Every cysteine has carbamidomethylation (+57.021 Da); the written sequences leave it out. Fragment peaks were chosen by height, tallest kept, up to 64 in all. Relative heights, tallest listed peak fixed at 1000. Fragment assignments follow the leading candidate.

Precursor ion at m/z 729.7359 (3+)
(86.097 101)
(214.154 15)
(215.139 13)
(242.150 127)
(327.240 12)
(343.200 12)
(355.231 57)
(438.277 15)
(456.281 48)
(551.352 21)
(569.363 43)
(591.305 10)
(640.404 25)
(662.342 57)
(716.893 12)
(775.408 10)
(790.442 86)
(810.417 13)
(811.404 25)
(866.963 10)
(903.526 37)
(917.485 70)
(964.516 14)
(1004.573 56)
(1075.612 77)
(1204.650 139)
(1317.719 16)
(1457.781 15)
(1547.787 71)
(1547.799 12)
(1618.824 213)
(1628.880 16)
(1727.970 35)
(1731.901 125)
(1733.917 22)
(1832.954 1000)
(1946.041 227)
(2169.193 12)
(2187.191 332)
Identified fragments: 591.31 [y5]; 662.34 [y6 +A]; 790.44 [y7 +K]; 903.53 [y8 +L]; 1004.57 [y9 +T]; 1075.61 [y10 +A]; 1204.65 [y11 +E]; 1317.72 [y12 +I]; 716.89 [y13 2+ +D]; 1547.79 [y14 +D]; 1618.82 [y15 +A]; 1731.90 [y16 +L]; 1832.95 [y17 +T]; 1946.04 [y18 +I]; 242.15 [b3 +GAI]; 355.23 [b4 +I]; 456.28 [b5 +T]; 569.36 [b6 +L]; 640.40 [b7 +A]; 964.52 [y18-H2O 2+]; 438.28 [b5-H2O]; 551.35 [b6-H2O]; 214.15 [a3]; 327.24 [a4]; 2187.19 [parent]; 215.14 [int. IT]; 86.10 [imm(L/I)]
Assignment: GAIITLADDIEATLKASEISR (secure)
Modifications: none
Formula: C94H163N25O34
Precursor error: +2.9 ppm
Intensity explained: 92%
Bonds covered: 14 of 20
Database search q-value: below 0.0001
Measured neutral mass: 2186.186 Da
Order not fixed by the main ion series: G1-I3, S17-R21

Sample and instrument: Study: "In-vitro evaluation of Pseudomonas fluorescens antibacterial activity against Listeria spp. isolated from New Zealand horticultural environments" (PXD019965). Sample from Pseudomonas fluorescens. The sample: material: cells; medium: BHI broth; time: 24 h growth; extract: whole-cell lysate, tryptic digest. Digestion enzyme: trypsin. The data come from TripleTOF 6600.